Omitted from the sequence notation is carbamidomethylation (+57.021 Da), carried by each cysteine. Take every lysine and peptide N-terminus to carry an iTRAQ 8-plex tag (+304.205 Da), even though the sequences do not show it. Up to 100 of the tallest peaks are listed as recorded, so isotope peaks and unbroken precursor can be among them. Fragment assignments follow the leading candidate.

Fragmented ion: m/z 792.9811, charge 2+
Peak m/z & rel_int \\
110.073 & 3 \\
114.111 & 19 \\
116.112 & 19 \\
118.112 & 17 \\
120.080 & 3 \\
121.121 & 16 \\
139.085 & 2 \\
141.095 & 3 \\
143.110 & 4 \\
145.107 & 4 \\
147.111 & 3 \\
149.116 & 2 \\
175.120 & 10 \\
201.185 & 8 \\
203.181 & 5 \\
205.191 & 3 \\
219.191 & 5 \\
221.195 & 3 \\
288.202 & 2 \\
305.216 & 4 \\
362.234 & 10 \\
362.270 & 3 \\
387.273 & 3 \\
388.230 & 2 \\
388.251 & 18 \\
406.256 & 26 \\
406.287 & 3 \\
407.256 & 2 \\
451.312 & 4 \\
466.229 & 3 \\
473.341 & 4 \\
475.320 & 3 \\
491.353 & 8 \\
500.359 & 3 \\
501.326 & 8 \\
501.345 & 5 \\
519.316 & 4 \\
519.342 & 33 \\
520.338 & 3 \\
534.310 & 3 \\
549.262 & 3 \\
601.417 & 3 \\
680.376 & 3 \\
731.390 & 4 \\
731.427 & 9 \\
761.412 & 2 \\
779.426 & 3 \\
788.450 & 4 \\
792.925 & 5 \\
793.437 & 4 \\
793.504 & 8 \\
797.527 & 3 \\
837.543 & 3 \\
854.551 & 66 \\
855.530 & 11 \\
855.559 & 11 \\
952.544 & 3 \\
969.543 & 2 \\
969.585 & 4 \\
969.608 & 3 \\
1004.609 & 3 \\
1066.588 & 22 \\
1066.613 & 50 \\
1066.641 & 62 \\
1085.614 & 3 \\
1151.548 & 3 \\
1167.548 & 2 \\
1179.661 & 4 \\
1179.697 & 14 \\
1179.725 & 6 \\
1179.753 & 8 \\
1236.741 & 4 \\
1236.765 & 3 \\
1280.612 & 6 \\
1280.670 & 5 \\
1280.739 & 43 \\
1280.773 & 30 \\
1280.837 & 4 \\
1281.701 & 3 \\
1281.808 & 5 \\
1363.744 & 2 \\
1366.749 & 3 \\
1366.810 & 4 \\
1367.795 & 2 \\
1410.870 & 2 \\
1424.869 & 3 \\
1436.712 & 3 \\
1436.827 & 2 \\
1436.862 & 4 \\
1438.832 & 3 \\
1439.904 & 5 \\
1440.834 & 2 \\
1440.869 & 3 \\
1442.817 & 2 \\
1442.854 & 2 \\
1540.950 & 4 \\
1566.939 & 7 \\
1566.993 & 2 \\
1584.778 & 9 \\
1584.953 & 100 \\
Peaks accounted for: 175.120 [y1 +R]; 288.202 [y2 +I]; 387.273 [y3 +V]; 500.359 [y4 +I]; 601.417 [y5 +T]; 797.527 [y7 +PV]; 854.551 [y8 +G]; 969.585 [y9 +D]; 1066.613 [y10 +P]; 1179.697 [y11 +L]; 406.256 [b1 +T]; 519.342 [b2 +L]; 731.427 [b4 +PD]; 788.450 [b5 +G]; 1085.614 [b8 +PVT]; 1410.870 [b11 +IVI]; 952.544 [y9-NH3]; 501.326 [b2-H2O]; 491.353 [a2]; 466.229 [int PDGPV]; 305.216 [intact tag]; 114.111 [reporter]; 116.112 [reporter]; 118.112 [reporter]; 121.121 [reporter]; 407.256 [b1 isotope]; 855.559 [y8 isotope]
First choice: TLPDGPVTIVIR
Assignment confidence: 99%
Mods: only the fixed ones | Bonds covered: 10 of 11 | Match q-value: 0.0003 | Taxon: Felis catus | Neutral mass: 1583.948 Da

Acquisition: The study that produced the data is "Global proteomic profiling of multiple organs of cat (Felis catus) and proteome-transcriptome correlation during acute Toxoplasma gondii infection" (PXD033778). Derived from Felis catus. Sample conditions: time: 7 days post-infection. Protease: trypsin. Mass spectrometer used: TripleTOF 5600.